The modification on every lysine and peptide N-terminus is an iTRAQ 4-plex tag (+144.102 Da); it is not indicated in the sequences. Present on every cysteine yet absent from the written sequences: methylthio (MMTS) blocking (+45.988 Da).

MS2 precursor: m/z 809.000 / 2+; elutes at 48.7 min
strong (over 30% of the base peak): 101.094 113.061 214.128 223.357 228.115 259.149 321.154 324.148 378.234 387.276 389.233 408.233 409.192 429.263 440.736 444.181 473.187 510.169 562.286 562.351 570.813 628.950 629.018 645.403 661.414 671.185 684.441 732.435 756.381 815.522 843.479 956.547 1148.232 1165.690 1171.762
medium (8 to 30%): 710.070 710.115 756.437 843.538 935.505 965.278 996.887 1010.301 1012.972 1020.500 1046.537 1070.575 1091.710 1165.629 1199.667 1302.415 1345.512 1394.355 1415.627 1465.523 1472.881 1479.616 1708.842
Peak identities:
* 378.234 = y2 +SK
* 562.351 = y4 +LA
* 661.414 = y5 +V
* 1091.710 = y9
* 259.149 = b2 +GG
* 429.263 = b4 +LG
* 843.479 = b8
* 956.547 = b9 +L
* 1171.762 = y10-17
Proposed sequence: GGLGPFGLLVLASK
Confidence: 0.99
Mods: only the fixed ones
Chemical formula: C71[13C]6H129N17[15N]2O18
Explained intensity: 18%
Bonds covered: 7 of 13
Protein match: Glycoside hydrolase, family 32 (COLO4_30663, A0A1R3H7F2)
Organism: Corchorus olitorius
Observed mass: 1615.985 Da

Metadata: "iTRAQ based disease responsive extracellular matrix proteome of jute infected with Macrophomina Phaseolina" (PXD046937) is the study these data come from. Origin (species): Corchorus olitorius. Sample conditions: run type: fraction series; material: seedling extracellular matrix; extract: CaCl2-extracted cell wall proteins; itraq mix: uninfected control (114), Macrophomina phaseolina infected 24 h (115), 48 h (116), 96 h (117); fraction: SCX fraction 5. Digestion: trypsin. Acquisition instrument: TripleTOF 6600.